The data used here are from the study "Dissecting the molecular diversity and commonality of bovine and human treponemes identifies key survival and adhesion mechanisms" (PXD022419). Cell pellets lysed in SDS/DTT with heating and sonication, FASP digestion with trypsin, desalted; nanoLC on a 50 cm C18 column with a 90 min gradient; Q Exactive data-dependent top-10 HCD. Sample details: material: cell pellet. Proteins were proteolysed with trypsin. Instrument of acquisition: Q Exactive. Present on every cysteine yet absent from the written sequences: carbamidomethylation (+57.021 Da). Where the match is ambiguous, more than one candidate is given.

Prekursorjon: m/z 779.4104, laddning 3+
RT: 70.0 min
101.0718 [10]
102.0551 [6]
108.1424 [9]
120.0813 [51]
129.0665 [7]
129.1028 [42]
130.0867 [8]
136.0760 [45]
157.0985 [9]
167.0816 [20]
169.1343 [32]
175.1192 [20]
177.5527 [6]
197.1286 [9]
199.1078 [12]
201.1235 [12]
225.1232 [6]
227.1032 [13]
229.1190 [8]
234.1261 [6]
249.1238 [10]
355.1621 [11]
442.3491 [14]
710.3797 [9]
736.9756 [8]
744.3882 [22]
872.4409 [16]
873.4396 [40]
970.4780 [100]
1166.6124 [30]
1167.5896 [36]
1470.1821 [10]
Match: GAVKPEQYPSLPVPEFAFFGR - very likely
PTMs: none
Elemental formula: C112H162N26O29
Precursor error: +4.0 ppm
Matched intensity: 67%
Backbone bonds with an ion: 7 of 20
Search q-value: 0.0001
Protein match: Probable GTP-binding protein EngB (engB, A0A0B7GTM2)
Location: 13-33
Residues whose order the peaks leave open: G1-A2, V3-Q7, P9-L11, P12-V13, P14-E15, F16-G20
Assignments: 101.07 is a2, 102.06 is E immonium, 120.08 is F immonium, 129.07 is b2, 136.08 is Y immonium, 169.13 is internal PV-28, 175.12 is y1, 197.13 is internal PV, 199.11 is internal PE-28, 201.12 is internal SL, 227.10 is internal PE, 355.16 is internal PEQ, 710.38 is b7, 744.39 is y6, 873.44 is b8, 970.48 is y8, 1166.61 is y10